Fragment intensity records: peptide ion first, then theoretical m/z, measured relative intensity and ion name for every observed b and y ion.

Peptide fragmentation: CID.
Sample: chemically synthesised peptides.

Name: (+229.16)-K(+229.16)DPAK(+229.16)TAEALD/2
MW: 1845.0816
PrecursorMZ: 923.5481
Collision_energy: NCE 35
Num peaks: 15
587.428 9 b(1)
614.405 12 b(5)++
630.338 3 y(10)++
664.929 5 b(6)++
700.447 11 b(7)++
702.455 100 b(2)
764.969 44 b(8)++
799.508 1 b(3)
800.487 45 b(9)++
857.029 57 b(10)++
870.545 4 b(4)
976.551 3 y(7)
1144.641 69 y(9)
1227.803 1 b(5)
1259.668 5 y(10)

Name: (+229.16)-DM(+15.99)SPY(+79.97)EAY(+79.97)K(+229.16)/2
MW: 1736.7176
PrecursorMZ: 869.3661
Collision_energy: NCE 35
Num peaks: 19
345.197 92 b(1)
376.276 35 y(1)
492.233 43 b(2)
531.711 2 y(5)++
579.265 81 b(3)
580.237 31 y(6)++
619.305 24 y(2)
676.317 10 b(4)
690.343 57 y(3)
697.271 8 y(8)++
819.385 62 y(4)
919.347 12 b(5)
1048.390 28 b(6)
1062.415 47 y(5)
1119.427 10 b(7)
1159.468 100 y(6)
1246.500 49 y(7)
1362.456 13 b(8)
1393.535 30 y(8)

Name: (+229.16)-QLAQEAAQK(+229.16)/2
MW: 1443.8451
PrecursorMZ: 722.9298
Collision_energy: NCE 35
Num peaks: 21
323.708 2 y(4)++
358.229 37 b(1)
376.276 100 y(1)
388.229 3 y(5)++
452.258 2 y(6)++
471.313 28 b(2)
487.777 6 y(7)++
504.334 24 y(2)
542.350 35 b(3)
544.319 37 y(8)++
575.371 25 y(3)
646.409 46 y(4)
670.409 40 b(4)
775.451 22 y(5)
799.451 38 b(5)
870.488 20 b(6)
903.510 22 y(6)
941.525 19 b(7)
974.547 40 y(7)
1069.584 51 b(8)
1087.631 54 y(8)

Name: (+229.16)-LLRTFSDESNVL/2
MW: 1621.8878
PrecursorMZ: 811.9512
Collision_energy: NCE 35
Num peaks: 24
343.254 8 b(1)
345.213 2 y(3)
456.338 3 b(2)
474.297 3 b(6)++
531.811 59 b(7)++
561.288 1 y(5)
584.286 3 y(10)++
596.332 13 b(8)++
612.439 3 b(3)
639.848 11 b(9)++
640.828 3 y(11)++
676.315 2 y(6)
696.870 100 b(10)++
713.487 5 b(4)
746.404 86 b(11)++
763.347 6 y(7)
860.556 3 b(5)
947.588 2 b(6)
1062.615 9 b(7)
1167.564 4 y(10)
1191.657 4 b(8)
1278.689 4 b(9)
1280.648 4 y(11)
1392.732 7 b(10)

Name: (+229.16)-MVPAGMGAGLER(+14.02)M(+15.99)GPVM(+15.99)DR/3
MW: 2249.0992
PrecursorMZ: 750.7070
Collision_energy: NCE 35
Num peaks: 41
290.146 2 y(2)
345.666 4 y(6)++
361.211 50 b(1)
419.183 2 y(7)++
437.181 17 y(3)
460.279 79 b(2)
504.242 28 y(8)++
536.250 1 y(4)
557.332 3 b(3)
568.763 1 y(9)++
625.305 2 y(10)++
628.369 9 b(4)
633.302 3 y(5)
653.816 5 y(11)++
685.390 32 b(5)
689.334 7 y(12)++
690.324 15 y(6)
707.381 33 b(12)++
717.845 16 y(13)++
780.899 7 b(13)++
783.365 4 y(14)++
809.409 12 b(14)++
811.876 8 y(15)++
816.431 14 b(6)
837.359 6 y(7)
847.395 6 y(16)++
857.936 3 b(15)++
873.452 6 b(7)
895.921 100 y(17)++
907.470 15 b(16)++
944.490 9 b(8)
945.455 41 y(18)++
980.988 7 b(17)++
1001.511 16 b(9)
1007.476 13 y(8)
1038.501 100 b(18)++
1114.595 4 b(10)
1243.638 17 b(11)
1306.624 1 y(11)
1434.683 1 y(13)
1617.811 2 b(14)

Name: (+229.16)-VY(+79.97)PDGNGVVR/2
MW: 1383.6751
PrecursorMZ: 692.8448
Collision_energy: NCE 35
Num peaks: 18
274.187 3 y(2)
301.174 3 y(6)++
329.239 7 b(1)
373.256 2 y(3)
430.277 48 y(4)
528.729 2 y(9)++
544.320 2 y(5)
572.268 16 b(2)
601.342 52 y(6)
669.321 3 b(3)
784.348 100 b(4)
813.421 6 y(8)
841.369 4 b(5)
955.412 7 b(6)
1012.434 2 b(7)
1056.451 4 y(9)
1111.502 4 b(8)
1210.571 8 b(9)

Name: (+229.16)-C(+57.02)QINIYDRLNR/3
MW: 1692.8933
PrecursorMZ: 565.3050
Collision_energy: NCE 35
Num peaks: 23
175.119 9 y(1)
279.677 93 y(4)++
289.162 4 y(2)
337.191 3 y(5)++
390.201 11 b(1)
402.246 14 y(3)
418.722 7 y(6)++
475.264 7 y(7)++
518.259 47 b(2)
532.286 9 y(8)++
558.347 8 y(4)
588.828 4 y(9)++
631.344 22 b(3)
646.835 20 b(8)++
652.857 6 y(10)++
673.374 3 y(5)
703.377 14 b(9)++
745.386 34 b(4)
760.398 100 b(10)++
836.437 3 y(6)
858.471 13 b(5)
1021.534 3 b(6)
1136.561 36 b(7)

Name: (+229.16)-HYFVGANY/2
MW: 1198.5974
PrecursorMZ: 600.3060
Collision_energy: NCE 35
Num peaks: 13
296.124 9 y(2)
367.229 3 b(1)
388.718 6 b(4)++
424.183 5 y(4)
452.748 10 b(6)++
509.769 100 b(7)++
523.251 7 y(5)
530.292 4 b(2)
670.320 2 y(6)
677.361 11 b(3)
776.429 23 b(4)
833.451 6 b(5)
904.488 22 b(6)

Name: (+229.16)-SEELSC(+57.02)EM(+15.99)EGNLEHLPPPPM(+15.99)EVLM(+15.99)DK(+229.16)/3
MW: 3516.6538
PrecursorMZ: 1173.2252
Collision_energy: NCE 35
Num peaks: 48
376.276 8 y(1)
446.245 2 b(2)
491.303 2 y(2)
575.287 4 b(3)
638.338 1 y(3)
660.841 4 y(9)++
688.371 6 b(4)
709.367 4 y(10)++
751.422 2 y(4)
757.893 45 y(11)++
775.404 6 b(5)
814.435 3 y(12)++
850.491 3 y(5)
882.965 2 y(13)++
935.434 3 b(6)
945.906 100 b(14)++
947.486 12 y(14)++
979.533 5 y(6)
1002.448 98 b(15)++
1004.028 19 y(15)++
1050.974 13 b(16)++
1061.050 2 y(16)++
1064.477 6 b(7)
1089.560 4 y(17)++
1099.501 3 b(17)++
1126.569 2 y(7)
1148.027 2 b(18)++
1196.554 1 b(19)++
1211.512 3 b(8)
1223.621 2 y(8)
1292.121 1 y(20)++
1320.674 7 y(9)
1334.593 2 b(21)++
1340.555 5 b(9)
1397.576 2 b(10)
1415.652 1 y(22)++
1417.727 10 y(10)
1440.669 2 b(23)++
1472.194 1 y(23)++
1511.619 4 b(11)
1514.187 4 b(24)++
1514.780 66 y(11)
1536.715 1 y(24)++
1571.700 2 b(25)++
1624.703 5 b(12)
1627.864 2 y(12)
1753.746 11 b(13)
1890.805 3 b(14)

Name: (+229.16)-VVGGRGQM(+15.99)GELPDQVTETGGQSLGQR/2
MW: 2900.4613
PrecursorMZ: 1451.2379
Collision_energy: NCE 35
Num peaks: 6
903.464 17 y(9)
1216.631 8 b(10)
1360.682 100 y(13)
1541.794 58 b(13)
1685.845 17 y(16)
1999.012 8 b(17)

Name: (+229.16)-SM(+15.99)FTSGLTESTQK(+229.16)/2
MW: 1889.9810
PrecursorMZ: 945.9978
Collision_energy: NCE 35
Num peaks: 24
317.202 14 b(1)
376.276 39 y(1)
464.238 10 b(2)
504.334 24 y(2)
605.382 29 y(3)
611.306 15 b(3)
692.414 100 y(4)
712.354 20 b(4)
799.386 19 b(5)
821.457 37 y(5)
856.407 15 b(6)
922.504 83 y(6)
969.491 22 b(7)
1035.588 20 y(7)
1070.539 14 b(8)
1092.610 59 y(8)
1179.642 73 y(9)
1199.582 36 b(9)
1280.690 42 y(10)
1286.614 8 b(10)
1387.661 7 b(11)
1427.758 31 y(11)
1515.720 15 b(12)
1574.793 5 y(12)

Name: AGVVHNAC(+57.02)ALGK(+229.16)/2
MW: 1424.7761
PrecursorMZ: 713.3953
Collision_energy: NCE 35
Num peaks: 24
228.134 3 b(3)
327.203 1 b(4)
376.276 27 y(1)
424.747 3 y(6)++
433.297 54 y(2)
464.262 27 b(5)
481.768 6 y(7)++
497.250 3 b(10)++
525.761 6 b(11)++
546.381 31 y(3)
550.298 100 y(8)++
578.305 23 b(6)
599.832 29 y(9)++
617.418 58 y(4)
649.342 62 b(7)
677.877 7 y(11)++
777.449 43 y(5)
809.372 14 b(8)
848.486 60 y(6)
880.409 21 b(9)
962.529 81 y(7)
993.493 32 b(10)
1050.515 16 b(11)
1099.588 28 y(8)

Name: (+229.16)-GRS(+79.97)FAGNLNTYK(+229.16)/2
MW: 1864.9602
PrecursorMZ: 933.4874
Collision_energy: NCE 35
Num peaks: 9
376.276 3 y(1)
539.339 1 y(2)
640.387 1 y(3)
745.853 2 b(11)++
828.397 1 b(5)
867.514 4 y(5)
885.418 100 b(6)
1038.578 2 y(7)
1256.684 1 y(9)

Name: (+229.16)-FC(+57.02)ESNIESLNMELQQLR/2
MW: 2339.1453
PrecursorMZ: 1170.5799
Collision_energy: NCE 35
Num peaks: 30
377.239 12 b(1)
416.262 4 y(3)
537.269 16 b(2)
544.320 9 y(4)
657.404 37 y(5)
666.312 38 b(3)
753.344 22 b(4)
786.447 16 y(6)
837.928 1 y(14)++
867.387 79 b(5)
917.487 25 y(7)
980.471 61 b(6)
982.464 3 y(16)++
1031.530 51 y(8)
1109.513 95 b(7)
1144.614 27 y(9)
1196.546 25 b(8)
1231.646 100 y(10)
1309.630 21 b(9)
1360.689 72 y(11)
1423.672 28 b(10)
1473.773 28 y(12)
1554.713 16 b(11)
1587.816 21 y(13)
1674.848 45 y(14)
1683.756 28 b(12)
1796.840 13 b(13)
1803.891 11 y(15)
1924.898 7 b(14)
1963.921 24 y(16)